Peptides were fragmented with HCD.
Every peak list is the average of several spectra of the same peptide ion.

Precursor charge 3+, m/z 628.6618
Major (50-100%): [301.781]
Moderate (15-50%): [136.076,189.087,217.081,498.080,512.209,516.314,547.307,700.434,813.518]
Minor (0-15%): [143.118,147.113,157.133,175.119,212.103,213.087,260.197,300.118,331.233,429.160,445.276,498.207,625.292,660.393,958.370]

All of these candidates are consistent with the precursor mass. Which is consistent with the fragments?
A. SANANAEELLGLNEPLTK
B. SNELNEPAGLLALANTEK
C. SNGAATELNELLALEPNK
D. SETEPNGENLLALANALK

D
Matching the b and y ions to the spectrum gives 1 for A, 1 for B, 1 for C and 9 for D.

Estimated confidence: confident, 99%
Explained peaks:
147.113 → y1
260.197 → y2
331.233 → y3
445.276 → y4
516.314 → y5
700.434 → y7
813.518 → y8
217.081 → b2
958.370 → b9
300.118 → b3-H2O
429.160 → b4-H2O
189.087 → a2
212.103 → PN internal
512.209 → PNGEN internal
625.292 → PNGENL internal